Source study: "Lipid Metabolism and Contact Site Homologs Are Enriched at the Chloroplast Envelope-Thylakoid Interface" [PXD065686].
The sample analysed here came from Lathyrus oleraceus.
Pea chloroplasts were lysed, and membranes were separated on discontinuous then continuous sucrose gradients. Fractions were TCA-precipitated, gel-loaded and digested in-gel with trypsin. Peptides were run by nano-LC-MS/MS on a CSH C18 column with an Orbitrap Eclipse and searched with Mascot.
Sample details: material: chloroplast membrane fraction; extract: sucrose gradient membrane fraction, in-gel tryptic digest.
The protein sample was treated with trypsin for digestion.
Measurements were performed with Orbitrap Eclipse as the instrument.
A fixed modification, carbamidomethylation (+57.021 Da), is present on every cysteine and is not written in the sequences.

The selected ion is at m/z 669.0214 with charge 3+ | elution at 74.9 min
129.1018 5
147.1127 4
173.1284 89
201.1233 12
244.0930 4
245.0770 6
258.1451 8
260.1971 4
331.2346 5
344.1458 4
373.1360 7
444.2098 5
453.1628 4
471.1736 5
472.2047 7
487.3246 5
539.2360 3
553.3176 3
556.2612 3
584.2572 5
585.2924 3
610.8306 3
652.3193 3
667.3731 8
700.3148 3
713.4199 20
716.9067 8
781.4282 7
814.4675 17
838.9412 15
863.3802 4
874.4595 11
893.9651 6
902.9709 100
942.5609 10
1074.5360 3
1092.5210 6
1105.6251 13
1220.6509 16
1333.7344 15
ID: SLGADEVLDYKTPEGVALK (confidence 0.99)
Molecular formula: C89H145N21O31
Monoisotopic mass: 2004.0415 Da
Mass error: +0.4 ppm
Intensity explained: 89%
Bond coverage: 15 of 18
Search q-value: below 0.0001
From protein: Enoyl reductase (ER) domain-containing protein (KIW84_074707, A0A9D5A093)
Location: 198-216
Species: Pisum sativum
Measured neutral mass: 2004.042 Da
Fragment ions: 129.1018 -> y1-H2O, 147.1127 -> y1, 173.1284 -> a2, 201.1233 -> b2, 244.0930 -> internal GAD, 245.0770 -> internal DE, 258.1451 -> b3, 260.1971 -> y2, 331.2346 -> y3, 344.1458 -> internal DEV, 373.1360 -> internal GADE, 444.2098 -> b5, 487.3246 -> y5, 553.3176 -> y10^2, 610.8306 -> y11^2, 667.3731 -> y12^2, 713.4199 -> y7, 716.9067 -> y13^2, 781.4282 -> y14^2, 814.4675 -> y8, 838.9412 -> y15^2, 874.4595 -> y16^2, 893.9651 -> y17-H2O^2, 902.9709 -> y17^2, 942.5609 -> y9, 1105.6251 -> y10, 1220.6509 -> y11, 1333.7344 -> y12